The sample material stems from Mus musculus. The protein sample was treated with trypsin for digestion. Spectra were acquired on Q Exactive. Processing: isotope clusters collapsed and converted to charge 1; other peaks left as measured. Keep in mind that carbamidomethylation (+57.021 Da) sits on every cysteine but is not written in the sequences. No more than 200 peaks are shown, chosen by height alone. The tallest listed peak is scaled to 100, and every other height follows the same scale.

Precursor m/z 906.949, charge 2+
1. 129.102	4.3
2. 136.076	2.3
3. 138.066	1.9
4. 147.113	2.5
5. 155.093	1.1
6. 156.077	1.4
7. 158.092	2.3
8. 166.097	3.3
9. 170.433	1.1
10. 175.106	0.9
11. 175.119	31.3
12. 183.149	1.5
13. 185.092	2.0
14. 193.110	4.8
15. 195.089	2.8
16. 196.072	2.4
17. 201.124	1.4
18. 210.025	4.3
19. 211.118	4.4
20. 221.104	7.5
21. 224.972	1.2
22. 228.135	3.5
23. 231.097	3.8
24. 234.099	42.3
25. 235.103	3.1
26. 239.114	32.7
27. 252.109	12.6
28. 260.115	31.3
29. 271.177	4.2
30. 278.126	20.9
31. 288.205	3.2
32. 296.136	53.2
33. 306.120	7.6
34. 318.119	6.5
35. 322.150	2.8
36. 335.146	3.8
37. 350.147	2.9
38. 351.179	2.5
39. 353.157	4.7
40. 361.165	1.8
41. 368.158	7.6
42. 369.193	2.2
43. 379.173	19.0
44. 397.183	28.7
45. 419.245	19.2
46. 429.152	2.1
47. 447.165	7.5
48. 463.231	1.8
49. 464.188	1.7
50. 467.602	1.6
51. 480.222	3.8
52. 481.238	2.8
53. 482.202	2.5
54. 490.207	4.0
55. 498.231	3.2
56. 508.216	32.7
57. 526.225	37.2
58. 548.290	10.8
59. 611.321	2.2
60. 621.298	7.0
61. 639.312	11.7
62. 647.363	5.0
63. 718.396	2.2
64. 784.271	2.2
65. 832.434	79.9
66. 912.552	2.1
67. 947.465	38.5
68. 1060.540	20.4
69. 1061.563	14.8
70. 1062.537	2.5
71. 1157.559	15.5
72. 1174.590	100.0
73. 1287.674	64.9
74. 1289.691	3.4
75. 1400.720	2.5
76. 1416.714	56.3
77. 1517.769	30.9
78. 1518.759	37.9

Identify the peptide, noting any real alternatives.
GTHTEINLDNAVEMIR (0.99)

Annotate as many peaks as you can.
1174.590 (y_10+) | 832.434 (y_7+) | 1287.674 (y_11+) | 1416.714 (y_12+) | 296.136 (b_3+) | 947.465 (y_8+) | 526.225 (b_5+) | 239.114 (TH internal) | 508.216 (b_5-H2O+) | 175.119 (y_1+) | 1517.769 (y_13+) | 397.183 (b_4+) | 278.126 (b_3-H2O+) | 1060.540 (y_9+) | 419.245 (y_3+) | 379.173 (b_4-H2O+) | 1157.559 (y_10-NH3+) | 639.312 (b_6+) | 548.290 (y_4+) | 368.158 (HTE internal) | 221.104 (TH-H2O internal) | 621.298 (b_6-H2O+) | 647.363 (y_5+) | 211.118 (TH-CO internal) | 271.177 (y_2-NH3+) | 231.097 (TE internal) | 228.135 (IN internal) | 498.231 (a_5+) | 288.205 (y_2+) | 350.147 (HTE-H2O internal) | 158.092 (y_1-NH3+) | 611.321 (a_6+) | 718.396 (y_6+)